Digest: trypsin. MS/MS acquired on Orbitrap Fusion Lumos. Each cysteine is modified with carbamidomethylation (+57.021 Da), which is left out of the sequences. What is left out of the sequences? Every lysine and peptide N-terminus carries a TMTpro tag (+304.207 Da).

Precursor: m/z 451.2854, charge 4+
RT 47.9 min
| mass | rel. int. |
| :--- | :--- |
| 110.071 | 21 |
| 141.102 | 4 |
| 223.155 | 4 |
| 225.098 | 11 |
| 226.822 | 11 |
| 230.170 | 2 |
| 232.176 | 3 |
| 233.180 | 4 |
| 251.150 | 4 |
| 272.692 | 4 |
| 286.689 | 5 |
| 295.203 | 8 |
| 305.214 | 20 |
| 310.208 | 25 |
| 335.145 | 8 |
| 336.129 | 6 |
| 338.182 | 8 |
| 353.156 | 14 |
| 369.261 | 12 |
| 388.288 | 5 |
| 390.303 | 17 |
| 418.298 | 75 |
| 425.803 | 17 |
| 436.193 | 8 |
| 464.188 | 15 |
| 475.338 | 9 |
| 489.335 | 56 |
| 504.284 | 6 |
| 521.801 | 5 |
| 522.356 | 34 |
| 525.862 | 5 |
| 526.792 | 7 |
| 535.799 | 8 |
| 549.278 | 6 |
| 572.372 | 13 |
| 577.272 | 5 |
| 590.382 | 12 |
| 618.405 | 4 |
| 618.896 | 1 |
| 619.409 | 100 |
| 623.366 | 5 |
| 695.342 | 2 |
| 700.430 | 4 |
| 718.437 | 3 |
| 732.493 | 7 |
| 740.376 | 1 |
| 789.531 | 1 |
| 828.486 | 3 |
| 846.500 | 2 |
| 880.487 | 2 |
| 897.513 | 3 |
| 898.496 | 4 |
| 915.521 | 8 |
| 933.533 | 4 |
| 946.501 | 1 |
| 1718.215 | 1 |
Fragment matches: 623.366 = y3 +GDK, 369.261 = b1(2+) +K, 425.803 = b2(2+) +I, 475.338 = b3(2+) +V, 525.862 = b4(2+) +T, 590.382 = b5(2+) +E, 618.896 = b6(2+) +G, 305.214 = tag ion
Putative peptide: KIVTEGDK 90%
Mods: only the fixed ones | Precursor mass error: -0.3 ppm | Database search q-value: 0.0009
Likely also present: LATQQSHIPAK (4+, m/z 451.27): 489.335 = b2, 522.356 = y2, 619.409 = y3, 718.437 = b4, 732.493 = y4, 846.500 = b5, 933.533 = b6